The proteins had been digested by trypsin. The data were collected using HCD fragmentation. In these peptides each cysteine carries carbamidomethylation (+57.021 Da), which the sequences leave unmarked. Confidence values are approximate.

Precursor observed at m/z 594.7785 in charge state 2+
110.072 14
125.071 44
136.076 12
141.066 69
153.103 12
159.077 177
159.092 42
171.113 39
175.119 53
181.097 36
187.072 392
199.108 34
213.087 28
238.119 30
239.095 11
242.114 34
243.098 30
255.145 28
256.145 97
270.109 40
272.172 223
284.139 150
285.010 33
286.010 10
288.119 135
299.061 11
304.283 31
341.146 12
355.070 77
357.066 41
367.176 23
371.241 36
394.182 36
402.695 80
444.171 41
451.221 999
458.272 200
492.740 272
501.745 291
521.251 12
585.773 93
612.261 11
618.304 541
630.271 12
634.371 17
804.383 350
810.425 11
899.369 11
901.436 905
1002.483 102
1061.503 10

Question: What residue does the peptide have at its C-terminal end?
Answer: Arginine (R)

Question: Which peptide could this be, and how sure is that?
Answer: GETPWCSVPR
Assignment confidence: 0.99

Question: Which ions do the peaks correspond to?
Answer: {"a2": 159.077, "immonium W": 159.092, "int(TP-CO)": 171.113, "y1": 175.119, "int(TP-H2O)": 181.097, "b2": 187.072, "int(TP)": 199.108, "y2-NH3": 255.145, "int(PW-CO)": 256.145, "b3-H2O": 270.109, "y2": 272.172, "int(PW)": 284.139, "b3": 288.119, "y3": 371.241, "y6-NH3 2+": 394.182, "y6 2+": 402.695, "int(PWC)": 444.171, "y7 2+": 451.221, "y4": 458.272, "y8-H2O 2+": 492.740, "y8 2+": 501.745, "prec-H2O 2+": 585.773, "y5": 618.304, "int(PWCSV)": 630.271, "y6": 804.383, "b8-H2O": 899.369, "y7": 901.436, "y8": 1002.483}

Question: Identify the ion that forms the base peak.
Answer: The peak at m/z 451.221 comes from y7 2+, that is, the last 7 residues (PWCSVPR), charge 2+.

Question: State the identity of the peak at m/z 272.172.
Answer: The ion at m/z 272.172 is y2, corresponding to the last 2 residues (PR), charge 1+.

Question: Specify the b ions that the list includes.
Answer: b2 and b3.